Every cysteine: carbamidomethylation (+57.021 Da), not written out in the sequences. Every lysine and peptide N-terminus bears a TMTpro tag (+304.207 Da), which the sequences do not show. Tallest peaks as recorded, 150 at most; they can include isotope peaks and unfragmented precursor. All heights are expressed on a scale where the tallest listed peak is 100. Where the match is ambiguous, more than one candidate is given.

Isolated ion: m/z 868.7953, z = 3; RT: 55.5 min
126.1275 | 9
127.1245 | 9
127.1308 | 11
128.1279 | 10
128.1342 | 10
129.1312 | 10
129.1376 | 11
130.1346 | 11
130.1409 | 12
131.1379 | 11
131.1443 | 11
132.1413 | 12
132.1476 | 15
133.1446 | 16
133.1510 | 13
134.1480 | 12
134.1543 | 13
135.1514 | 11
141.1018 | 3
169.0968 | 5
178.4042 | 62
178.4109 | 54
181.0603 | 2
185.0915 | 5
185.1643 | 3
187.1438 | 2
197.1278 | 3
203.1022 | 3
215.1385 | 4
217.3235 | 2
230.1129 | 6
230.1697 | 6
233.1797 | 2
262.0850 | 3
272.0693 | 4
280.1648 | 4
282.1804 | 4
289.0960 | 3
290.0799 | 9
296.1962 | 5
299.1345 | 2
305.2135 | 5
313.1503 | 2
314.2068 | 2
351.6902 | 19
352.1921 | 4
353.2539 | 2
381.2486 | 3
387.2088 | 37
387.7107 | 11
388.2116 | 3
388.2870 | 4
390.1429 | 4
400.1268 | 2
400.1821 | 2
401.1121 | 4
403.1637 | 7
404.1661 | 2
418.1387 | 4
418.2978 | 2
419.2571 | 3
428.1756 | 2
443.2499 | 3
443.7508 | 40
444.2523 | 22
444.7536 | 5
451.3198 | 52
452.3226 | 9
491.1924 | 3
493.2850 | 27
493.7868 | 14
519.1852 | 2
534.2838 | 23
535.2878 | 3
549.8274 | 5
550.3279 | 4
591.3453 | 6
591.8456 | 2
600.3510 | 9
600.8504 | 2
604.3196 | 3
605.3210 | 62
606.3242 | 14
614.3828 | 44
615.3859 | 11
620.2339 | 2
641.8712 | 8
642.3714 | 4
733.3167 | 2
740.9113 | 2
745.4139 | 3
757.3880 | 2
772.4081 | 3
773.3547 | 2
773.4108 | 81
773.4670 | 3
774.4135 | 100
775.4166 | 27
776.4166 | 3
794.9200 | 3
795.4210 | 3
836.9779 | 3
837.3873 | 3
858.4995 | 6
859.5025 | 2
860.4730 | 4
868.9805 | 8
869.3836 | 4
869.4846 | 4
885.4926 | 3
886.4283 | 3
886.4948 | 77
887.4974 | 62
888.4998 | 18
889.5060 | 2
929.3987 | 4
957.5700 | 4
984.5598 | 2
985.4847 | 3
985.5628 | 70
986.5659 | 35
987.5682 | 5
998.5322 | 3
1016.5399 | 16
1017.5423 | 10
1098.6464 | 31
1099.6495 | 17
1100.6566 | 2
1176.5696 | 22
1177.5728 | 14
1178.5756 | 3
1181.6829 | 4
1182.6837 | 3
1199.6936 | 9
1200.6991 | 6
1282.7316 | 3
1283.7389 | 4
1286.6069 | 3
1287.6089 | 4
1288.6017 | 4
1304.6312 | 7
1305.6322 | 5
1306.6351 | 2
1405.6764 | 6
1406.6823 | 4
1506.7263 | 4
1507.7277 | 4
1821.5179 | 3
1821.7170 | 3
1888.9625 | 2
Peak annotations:
126.1275 tag reporter
127.1245 tag reporter
127.1308 tag reporter
128.1279 tag reporter
128.1342 tag reporter
129.1312 tag reporter
129.1376 tag reporter
130.1346 tag reporter
130.1409 tag reporter
131.1379 tag reporter
131.1443 tag reporter
132.1413 tag reporter
132.1476 tag reporter
133.1446 tag reporter
133.1510 tag reporter
134.1480 tag reporter
134.1543 tag reporter
135.1514 tag reporter
141.1018 int(AP-CO)
169.0968 int(AP)
185.0915 int(TT-H2O)
187.1438 int(IT-CO)
197.1278 int(IT-H2O)
203.1022 int(TT)
215.1385 int(IT)
230.1129 int(TQ)
262.0850 int(CE-CO)
272.0693 int(CE-H2O)
282.1804 int(PAL)
289.0960 int(QC)
290.0799 int(CE)
296.1962 int(VIT-H2O)
305.2135 tag ion
314.2068 int(VIT)
381.2486 int(PALV)
390.1429 int(TQC)
400.1268 int(QCE-H2O)
403.1637 int(CEI)
404.1661 int(CEI) iso1
418.1387 int(QCE)
419.2571 b1
451.3198 y1
452.3226 y1 iso1
491.1924 int(TTQC)
519.1852 int(TQCE)
534.2838 b2
535.2878 b2 iso1
605.3210 b3
606.3242 b3 iso1
614.3828 y2
615.3859 y2 iso1
745.4139 a5
757.3880 y3-NH3
773.4108 b5
774.4135 y3
775.4166 y3 iso1
776.4166 y3 iso2
858.4995 a6
859.5025 a6 iso1
869.4846 y4-H2O
886.4948 b6
887.4974 b6 iso1
888.4998 b6 iso2
889.5060 b6 iso3
957.5700 a7
985.5628 b7
986.5659 b7 iso1
987.5682 b7 iso2
998.5322 y5-H2O
1016.5399 y5
1017.5423 y5 iso1
1098.6464 b8
1099.6495 b8 iso1
1100.6566 b8 iso2
1176.5696 y6
1177.5728 y6 iso1
1178.5756 y6 iso2
1181.6829 b9-H2O
1182.6837 b9-H2O iso1
1199.6936 b9
1200.6991 b9 iso1
1282.7316 b10-H2O
1283.7389 b10-H2O iso1
1286.6069 y7-H2O
1287.6089 y7-NH3
1288.6017 y7-NH3 iso1
1304.6312 y7
1305.6322 y7 iso1
1306.6351 y7 iso2
1405.6764 y8
1406.6823 y8 iso1
1506.7263 y9
1507.7277 y9 iso1
Putative IDs:
* NDAPALVITTQCEICYK, 99%
Formula: C101[13C]14H188N24[15N]4O35S2; Matched intensity: 73%; Bond coverage: 14 of 16; Organism: Homo sapiens; Neutral mass: 2603.364 Da

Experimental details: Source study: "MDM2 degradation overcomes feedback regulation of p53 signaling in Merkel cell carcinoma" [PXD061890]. The sample material stems from Homo sapiens. Proteins were proteolysed with trypsin. Instrument and fragmentation method: Orbitrap Fusion Lumos, HCD.